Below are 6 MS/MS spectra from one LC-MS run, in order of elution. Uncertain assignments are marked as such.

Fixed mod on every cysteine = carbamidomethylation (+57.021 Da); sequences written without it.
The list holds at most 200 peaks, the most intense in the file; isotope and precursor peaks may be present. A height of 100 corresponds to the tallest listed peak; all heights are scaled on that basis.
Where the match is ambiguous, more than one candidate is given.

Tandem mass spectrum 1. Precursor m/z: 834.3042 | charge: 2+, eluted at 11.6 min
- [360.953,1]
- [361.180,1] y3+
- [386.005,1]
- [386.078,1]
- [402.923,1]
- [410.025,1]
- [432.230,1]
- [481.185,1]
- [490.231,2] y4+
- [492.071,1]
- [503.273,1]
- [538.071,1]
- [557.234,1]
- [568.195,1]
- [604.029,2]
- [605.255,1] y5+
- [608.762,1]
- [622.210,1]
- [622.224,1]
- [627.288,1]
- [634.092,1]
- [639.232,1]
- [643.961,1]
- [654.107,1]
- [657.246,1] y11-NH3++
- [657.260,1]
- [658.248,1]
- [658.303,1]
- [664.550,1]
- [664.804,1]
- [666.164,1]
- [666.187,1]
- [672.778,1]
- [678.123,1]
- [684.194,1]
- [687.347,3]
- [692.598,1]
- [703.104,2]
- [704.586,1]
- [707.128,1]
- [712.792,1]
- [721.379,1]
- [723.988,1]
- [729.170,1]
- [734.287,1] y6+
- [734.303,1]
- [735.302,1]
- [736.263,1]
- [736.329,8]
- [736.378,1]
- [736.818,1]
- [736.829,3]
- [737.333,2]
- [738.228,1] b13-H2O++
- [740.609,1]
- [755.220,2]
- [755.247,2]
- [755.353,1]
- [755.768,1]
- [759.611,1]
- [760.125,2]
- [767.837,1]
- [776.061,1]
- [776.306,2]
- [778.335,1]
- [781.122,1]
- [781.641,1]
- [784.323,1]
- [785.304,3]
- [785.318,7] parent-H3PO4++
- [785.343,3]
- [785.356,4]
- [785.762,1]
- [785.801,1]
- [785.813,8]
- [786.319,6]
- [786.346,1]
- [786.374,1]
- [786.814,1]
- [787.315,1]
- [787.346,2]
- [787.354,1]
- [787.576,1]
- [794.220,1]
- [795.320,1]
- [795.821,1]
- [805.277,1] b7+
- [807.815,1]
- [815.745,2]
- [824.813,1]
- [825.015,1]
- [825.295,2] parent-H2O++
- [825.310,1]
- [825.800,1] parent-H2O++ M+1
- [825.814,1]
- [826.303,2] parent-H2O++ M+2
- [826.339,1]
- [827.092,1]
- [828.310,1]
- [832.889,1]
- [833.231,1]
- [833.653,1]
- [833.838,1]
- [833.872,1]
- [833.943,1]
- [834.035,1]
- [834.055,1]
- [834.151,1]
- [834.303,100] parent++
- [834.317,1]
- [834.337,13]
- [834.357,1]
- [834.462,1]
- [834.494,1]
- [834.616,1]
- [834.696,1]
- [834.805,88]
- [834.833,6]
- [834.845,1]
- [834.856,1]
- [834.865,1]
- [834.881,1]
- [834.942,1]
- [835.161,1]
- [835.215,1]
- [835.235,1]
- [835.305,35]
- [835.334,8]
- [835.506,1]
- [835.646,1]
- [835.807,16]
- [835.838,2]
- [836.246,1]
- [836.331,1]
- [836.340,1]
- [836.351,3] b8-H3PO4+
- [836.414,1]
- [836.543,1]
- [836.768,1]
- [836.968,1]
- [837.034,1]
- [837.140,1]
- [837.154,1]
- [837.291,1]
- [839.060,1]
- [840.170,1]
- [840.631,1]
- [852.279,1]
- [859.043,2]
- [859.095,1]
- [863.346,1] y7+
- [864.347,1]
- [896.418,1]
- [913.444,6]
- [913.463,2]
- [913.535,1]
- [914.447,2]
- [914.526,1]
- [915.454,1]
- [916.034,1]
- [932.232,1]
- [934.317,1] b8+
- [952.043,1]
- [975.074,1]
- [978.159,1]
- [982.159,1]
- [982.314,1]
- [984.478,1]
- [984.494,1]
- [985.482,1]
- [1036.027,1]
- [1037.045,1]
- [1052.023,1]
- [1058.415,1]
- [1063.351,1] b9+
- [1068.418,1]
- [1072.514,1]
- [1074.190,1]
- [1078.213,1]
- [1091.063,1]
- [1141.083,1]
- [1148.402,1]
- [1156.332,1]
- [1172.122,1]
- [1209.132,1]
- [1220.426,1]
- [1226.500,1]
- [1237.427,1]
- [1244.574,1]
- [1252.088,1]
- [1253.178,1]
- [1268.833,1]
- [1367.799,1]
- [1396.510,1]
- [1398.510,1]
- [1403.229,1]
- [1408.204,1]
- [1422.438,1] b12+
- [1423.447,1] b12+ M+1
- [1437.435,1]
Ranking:
- AS[+79.9663]VRGS[+79.9663]SEEDEDAR: 0.40
- AS[+79.9663]VRGSS[+79.9663]EEDEDAR: 0.25
- ASVRGS[+79.9663]S[+79.9663]EEDEDAR: 0.20
These differ only in where the modification sits.

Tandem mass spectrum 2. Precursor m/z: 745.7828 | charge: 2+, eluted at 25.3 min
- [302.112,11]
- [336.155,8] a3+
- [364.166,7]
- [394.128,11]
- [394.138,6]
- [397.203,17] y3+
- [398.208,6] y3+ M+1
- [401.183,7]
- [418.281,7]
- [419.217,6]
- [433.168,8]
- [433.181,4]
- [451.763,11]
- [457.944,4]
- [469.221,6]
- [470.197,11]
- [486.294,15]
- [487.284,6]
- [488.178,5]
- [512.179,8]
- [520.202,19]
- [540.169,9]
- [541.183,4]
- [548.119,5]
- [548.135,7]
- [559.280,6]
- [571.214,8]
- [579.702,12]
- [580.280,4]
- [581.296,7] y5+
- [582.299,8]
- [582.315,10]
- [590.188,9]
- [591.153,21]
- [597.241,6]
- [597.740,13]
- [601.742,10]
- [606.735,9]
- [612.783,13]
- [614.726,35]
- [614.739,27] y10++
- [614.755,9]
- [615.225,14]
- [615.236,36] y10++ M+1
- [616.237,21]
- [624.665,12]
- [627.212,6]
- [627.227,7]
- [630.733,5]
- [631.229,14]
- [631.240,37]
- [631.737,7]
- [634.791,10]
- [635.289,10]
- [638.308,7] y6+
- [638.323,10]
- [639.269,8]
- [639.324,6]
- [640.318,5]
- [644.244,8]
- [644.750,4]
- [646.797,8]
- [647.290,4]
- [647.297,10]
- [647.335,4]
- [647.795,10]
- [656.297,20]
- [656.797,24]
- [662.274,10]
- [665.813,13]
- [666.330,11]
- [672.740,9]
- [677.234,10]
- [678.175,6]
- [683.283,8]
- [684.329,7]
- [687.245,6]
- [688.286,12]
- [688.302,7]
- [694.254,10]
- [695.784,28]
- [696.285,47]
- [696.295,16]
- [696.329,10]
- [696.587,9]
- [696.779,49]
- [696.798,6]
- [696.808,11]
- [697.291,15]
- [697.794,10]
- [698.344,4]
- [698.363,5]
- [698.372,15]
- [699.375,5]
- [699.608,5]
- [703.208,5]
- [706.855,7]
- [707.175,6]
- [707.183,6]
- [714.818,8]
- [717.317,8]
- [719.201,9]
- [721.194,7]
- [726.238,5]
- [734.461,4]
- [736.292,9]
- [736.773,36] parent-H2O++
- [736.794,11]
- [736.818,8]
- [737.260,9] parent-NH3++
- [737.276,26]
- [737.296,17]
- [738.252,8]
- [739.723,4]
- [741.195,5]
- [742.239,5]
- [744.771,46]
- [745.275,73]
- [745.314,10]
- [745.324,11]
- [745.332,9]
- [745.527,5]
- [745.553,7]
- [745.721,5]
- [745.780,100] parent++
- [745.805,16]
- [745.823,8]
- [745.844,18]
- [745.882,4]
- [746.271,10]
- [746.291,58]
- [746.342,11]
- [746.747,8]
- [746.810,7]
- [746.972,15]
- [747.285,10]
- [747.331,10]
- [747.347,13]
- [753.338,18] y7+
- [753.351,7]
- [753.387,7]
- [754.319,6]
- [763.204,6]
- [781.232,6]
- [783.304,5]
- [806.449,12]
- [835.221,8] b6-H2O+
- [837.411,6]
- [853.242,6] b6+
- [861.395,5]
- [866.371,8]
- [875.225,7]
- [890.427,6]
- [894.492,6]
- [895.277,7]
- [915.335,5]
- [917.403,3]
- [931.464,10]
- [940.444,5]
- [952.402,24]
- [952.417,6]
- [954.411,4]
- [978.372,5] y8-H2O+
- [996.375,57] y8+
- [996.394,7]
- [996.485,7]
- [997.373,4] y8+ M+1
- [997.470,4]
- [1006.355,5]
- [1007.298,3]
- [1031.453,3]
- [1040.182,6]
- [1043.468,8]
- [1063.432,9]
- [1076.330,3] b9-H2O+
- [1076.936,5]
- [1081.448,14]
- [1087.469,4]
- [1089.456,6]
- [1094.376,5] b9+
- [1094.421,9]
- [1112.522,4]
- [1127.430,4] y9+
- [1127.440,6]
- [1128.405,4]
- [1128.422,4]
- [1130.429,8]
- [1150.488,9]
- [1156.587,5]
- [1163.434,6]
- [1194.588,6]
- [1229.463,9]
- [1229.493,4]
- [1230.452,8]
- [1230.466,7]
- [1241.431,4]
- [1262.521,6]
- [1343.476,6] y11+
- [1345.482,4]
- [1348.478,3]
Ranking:
- FDTMY[+79.9663]DGPSYSK: 0.99
Residues whose order the peaks leave open: P8-S9, Y10-K12

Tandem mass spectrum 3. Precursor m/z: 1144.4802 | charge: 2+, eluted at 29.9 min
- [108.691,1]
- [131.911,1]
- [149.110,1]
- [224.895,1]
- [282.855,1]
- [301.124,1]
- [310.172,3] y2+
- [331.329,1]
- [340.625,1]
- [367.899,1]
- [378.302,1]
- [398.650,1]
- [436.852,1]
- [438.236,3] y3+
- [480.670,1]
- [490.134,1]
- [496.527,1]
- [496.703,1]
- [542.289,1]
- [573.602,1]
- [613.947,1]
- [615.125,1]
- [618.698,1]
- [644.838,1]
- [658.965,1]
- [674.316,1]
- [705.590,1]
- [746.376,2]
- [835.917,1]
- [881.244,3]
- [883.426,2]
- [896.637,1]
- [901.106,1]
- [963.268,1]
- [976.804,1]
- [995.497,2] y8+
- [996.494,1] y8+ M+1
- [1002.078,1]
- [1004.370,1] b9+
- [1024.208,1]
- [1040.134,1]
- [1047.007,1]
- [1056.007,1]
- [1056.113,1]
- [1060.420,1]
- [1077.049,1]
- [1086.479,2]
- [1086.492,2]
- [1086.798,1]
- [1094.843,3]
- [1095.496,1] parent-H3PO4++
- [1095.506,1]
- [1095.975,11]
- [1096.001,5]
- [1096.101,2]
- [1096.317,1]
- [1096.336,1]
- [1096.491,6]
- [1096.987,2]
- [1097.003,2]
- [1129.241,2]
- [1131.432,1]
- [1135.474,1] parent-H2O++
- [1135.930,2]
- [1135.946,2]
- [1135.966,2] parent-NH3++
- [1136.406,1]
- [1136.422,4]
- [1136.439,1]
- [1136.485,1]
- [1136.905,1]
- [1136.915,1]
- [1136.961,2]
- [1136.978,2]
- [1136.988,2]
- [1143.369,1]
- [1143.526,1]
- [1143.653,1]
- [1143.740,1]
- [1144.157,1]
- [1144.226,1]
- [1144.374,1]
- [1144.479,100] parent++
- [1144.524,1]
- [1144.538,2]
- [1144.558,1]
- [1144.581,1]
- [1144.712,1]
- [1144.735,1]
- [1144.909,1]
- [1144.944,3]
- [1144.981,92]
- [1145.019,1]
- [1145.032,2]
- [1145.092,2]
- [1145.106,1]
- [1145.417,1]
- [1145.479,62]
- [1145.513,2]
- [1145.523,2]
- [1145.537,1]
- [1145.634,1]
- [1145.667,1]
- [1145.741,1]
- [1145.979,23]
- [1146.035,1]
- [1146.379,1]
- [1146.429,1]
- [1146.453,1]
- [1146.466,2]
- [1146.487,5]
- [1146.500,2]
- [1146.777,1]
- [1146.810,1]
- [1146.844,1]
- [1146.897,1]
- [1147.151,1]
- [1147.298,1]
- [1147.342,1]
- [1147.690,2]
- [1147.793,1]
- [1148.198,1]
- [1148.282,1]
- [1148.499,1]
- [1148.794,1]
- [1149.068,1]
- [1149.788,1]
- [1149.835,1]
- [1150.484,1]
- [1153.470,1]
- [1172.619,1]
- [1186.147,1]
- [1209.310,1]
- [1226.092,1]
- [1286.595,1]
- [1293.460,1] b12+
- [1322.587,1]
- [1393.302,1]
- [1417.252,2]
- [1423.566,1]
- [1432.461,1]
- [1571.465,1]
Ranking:
- RTGS[+79.9663]NIS[+79.9663]GASSDISLDEQYK: 0.30
- RT[+79.9663]GSNIS[+79.9663]GASSDISLDEQYK: 0.10
- RTGSNIS[+79.9663]GAS[+79.9663]SDISLDEQYK: 0.05
These differ only in where the modification sits.

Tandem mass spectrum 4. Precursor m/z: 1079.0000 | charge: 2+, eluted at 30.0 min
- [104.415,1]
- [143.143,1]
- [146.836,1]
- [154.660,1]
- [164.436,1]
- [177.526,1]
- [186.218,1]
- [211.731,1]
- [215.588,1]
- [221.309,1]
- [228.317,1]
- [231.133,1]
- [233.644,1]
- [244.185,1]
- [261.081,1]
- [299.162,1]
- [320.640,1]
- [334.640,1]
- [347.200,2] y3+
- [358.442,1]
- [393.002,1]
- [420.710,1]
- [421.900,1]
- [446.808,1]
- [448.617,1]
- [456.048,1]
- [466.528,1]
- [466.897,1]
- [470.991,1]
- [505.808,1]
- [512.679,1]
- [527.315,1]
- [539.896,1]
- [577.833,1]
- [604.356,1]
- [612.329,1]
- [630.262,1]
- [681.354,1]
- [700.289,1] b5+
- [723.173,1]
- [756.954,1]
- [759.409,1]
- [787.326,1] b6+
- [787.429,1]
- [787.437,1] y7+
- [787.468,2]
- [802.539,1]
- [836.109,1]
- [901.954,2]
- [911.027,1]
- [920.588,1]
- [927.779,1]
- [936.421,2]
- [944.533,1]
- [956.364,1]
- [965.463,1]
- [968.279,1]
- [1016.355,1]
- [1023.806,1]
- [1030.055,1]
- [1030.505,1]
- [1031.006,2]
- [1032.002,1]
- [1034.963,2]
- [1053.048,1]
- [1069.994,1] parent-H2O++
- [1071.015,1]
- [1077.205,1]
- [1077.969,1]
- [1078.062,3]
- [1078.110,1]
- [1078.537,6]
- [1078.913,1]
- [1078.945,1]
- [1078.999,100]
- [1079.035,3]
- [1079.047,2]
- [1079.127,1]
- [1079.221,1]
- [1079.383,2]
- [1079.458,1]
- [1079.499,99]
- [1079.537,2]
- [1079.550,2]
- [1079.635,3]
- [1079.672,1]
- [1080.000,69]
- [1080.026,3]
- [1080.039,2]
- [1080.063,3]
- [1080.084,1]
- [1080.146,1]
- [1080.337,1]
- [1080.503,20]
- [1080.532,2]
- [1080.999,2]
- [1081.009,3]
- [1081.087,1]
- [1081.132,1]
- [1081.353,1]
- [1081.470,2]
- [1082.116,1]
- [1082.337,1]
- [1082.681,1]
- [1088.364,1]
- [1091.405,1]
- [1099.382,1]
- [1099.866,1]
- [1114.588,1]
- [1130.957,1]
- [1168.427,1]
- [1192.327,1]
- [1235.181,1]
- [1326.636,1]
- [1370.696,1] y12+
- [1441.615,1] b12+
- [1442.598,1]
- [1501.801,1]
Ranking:
- ARQY[+79.9663]TSPEEIDAQLQAEK: 0.60

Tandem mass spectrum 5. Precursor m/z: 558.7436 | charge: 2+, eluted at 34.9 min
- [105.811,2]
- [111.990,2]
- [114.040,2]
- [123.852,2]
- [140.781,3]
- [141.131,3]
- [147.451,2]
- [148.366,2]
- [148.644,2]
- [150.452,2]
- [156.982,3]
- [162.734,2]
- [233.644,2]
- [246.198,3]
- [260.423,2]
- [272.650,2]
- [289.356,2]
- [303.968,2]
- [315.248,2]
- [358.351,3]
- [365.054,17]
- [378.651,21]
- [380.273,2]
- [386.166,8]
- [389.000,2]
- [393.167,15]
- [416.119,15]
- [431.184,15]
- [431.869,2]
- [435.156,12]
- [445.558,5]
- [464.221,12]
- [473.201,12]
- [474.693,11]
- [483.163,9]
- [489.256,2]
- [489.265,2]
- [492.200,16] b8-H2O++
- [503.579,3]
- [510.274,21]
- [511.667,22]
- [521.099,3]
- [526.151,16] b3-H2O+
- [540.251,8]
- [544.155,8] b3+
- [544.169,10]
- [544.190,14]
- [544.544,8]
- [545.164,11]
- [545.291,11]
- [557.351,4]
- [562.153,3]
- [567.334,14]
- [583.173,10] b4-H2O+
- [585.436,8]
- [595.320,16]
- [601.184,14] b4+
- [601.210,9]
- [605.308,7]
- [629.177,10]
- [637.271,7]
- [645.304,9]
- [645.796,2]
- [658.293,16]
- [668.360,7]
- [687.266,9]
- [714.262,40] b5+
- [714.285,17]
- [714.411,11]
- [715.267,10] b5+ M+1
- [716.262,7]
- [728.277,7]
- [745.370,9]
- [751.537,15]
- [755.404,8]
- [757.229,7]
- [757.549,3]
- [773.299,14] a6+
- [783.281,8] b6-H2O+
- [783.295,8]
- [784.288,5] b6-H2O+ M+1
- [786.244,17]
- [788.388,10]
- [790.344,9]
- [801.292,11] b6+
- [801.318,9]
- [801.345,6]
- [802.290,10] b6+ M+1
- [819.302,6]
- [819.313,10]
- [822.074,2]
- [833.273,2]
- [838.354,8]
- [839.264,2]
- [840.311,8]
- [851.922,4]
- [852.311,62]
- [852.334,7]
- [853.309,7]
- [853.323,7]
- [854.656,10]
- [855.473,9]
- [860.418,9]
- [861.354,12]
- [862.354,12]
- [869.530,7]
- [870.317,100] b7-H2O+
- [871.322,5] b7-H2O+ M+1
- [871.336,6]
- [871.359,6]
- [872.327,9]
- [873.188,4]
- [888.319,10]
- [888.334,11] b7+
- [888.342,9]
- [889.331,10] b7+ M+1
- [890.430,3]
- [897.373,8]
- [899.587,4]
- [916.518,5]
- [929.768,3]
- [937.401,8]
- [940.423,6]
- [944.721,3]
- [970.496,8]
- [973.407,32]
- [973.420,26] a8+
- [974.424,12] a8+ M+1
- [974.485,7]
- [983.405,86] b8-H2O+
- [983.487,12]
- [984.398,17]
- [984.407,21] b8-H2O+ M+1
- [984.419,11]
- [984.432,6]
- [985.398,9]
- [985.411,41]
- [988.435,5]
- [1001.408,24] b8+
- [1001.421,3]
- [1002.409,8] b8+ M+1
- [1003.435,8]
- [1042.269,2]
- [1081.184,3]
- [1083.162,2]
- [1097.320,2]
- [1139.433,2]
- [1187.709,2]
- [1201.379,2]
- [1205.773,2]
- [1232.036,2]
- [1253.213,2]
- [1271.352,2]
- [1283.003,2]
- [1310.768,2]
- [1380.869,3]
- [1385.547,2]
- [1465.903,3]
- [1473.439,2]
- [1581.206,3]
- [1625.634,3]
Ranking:
- Y[+79.9663]YHGLSSLP: 0.50
- YY[+79.9663]HGLSSLP: 0.50
These differ only in where the modification sits.

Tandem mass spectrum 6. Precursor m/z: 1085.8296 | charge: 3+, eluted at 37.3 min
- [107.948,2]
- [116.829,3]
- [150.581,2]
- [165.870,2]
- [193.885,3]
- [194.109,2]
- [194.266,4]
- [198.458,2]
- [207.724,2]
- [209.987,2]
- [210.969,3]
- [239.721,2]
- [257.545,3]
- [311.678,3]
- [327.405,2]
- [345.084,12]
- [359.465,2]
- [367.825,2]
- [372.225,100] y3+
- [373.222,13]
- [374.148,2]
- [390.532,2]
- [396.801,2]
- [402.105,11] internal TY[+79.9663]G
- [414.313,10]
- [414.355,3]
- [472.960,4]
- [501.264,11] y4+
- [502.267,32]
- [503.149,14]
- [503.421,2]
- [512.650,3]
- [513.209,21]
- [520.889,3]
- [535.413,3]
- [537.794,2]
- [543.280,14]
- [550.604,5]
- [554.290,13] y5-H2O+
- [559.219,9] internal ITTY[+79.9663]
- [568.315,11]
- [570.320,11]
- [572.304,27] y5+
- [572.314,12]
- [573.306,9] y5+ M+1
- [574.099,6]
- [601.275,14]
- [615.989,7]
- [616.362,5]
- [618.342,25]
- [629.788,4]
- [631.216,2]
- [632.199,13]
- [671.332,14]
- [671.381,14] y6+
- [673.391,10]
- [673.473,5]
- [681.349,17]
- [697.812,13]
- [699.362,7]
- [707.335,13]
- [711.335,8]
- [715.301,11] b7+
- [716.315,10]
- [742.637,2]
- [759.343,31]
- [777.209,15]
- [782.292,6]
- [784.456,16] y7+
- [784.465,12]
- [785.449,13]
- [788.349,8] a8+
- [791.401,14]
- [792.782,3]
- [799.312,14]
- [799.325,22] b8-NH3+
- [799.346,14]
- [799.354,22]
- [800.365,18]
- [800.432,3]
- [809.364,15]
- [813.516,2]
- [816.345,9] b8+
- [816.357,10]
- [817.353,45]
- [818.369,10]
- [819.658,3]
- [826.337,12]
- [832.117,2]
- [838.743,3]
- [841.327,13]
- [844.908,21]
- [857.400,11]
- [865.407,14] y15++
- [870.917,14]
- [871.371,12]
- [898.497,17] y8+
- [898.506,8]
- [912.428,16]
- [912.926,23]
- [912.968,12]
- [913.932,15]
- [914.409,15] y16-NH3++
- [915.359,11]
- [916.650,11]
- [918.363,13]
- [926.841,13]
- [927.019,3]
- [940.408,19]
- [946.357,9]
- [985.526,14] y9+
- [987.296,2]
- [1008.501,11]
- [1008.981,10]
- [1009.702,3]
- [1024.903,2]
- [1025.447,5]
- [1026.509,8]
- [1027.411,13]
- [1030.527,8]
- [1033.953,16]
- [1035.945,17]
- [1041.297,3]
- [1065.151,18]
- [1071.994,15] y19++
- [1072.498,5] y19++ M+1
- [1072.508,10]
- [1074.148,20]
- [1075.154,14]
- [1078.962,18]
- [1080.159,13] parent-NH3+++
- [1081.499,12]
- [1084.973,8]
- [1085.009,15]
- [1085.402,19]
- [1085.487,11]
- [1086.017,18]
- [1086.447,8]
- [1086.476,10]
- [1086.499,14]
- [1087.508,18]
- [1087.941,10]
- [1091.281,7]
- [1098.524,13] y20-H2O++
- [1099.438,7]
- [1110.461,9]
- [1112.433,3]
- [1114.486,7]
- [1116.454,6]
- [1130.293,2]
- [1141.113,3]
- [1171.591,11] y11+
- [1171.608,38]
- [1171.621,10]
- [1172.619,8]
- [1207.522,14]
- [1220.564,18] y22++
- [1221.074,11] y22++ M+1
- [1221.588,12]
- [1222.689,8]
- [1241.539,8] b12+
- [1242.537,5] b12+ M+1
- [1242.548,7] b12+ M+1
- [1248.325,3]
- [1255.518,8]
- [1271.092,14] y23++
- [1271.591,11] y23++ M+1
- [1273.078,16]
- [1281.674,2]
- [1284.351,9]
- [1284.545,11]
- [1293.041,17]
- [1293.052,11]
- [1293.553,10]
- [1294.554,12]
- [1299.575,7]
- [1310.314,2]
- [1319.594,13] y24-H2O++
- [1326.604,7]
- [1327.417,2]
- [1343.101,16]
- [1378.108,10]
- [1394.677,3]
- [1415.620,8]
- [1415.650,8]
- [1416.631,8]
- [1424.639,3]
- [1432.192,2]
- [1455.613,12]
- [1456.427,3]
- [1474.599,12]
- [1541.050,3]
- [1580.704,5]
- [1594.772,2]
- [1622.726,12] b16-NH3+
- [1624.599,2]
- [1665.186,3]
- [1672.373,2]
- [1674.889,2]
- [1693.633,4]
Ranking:
- TAQQNGDTPEAQGLDITTY[+79.9663]GESNLVAEPQK: 0.60
- TAQQNGDTPEAQGLDIT[+79.9663]TYGESNLVAEPQK: 0.15
- TAQQNGDTPEAQGLDITT[+79.9663]YGESNLVAEPQK: 0.15
These differ only in where the modification sits.

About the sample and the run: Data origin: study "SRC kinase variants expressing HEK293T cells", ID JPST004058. The material is from Homo sapiens. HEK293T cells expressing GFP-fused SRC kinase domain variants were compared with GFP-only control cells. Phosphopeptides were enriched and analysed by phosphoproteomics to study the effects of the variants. Sample conditions: strain: HEK293T; material: cell lysate; extract: TiO2 phosphopeptide enrichment. enzyme=trypsin.